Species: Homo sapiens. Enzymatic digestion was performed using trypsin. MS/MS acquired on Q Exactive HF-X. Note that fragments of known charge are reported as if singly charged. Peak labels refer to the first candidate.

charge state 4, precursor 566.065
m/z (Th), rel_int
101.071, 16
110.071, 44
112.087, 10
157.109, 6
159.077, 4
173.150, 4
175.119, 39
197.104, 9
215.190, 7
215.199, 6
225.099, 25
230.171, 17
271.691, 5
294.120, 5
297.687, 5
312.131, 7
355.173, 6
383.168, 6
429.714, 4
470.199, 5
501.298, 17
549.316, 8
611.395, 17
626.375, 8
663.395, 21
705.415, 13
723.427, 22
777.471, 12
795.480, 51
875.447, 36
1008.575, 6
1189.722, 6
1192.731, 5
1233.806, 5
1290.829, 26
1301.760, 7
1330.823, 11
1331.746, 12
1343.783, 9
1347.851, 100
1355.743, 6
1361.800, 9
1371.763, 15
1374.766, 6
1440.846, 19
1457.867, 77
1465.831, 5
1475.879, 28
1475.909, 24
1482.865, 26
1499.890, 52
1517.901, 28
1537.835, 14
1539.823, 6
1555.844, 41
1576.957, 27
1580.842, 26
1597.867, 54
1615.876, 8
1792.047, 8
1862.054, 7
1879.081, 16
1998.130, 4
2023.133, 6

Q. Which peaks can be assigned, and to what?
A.
| m/z | ion |
|---|---|
| 175.119 | y1 +R |
| 1233.806 | y7 |
| 1290.829 | y8 +G |
| 1347.851 | y9 +G |
| 1475.909 | y10 +Q |
| 1576.957 | y11 +T |
| 1792.047 | y13 +SQ |
| 1879.081 | y14 +S |
| 1008.575 | y15++ +H |
| 159.077 | b2 +AS |
| 383.168 | b4 +SH |
| 470.199 | b5 +S |
| 157.109 | y1-H2O |
| 1330.823 | y9-NH3 |
| 1862.054 | y14-NH3 |
| 1998.130 | y15-H2O |
| 355.173 | a4 |
| 294.120 | int. SSH-H2O |
| 312.131 | int. SSH |
| 101.071 | imm. Q |
| 110.071 | imm. H |
| 112.087 | imm. R-NH3 |
| 230.171 | intact tag |

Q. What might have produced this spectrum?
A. ASSHSSQTQGGGSVTK[TMT6plex]K[TMT6plex]R 99%

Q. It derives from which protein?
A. Prelamin-A/C (LMNA, P02545), residues 402 to 419.

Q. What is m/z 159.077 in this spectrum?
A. The ion observed at m/z 159.077 is b2. It represents the first 2 residues (AS), charge 1+.

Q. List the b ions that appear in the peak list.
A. b2, b4 and b5.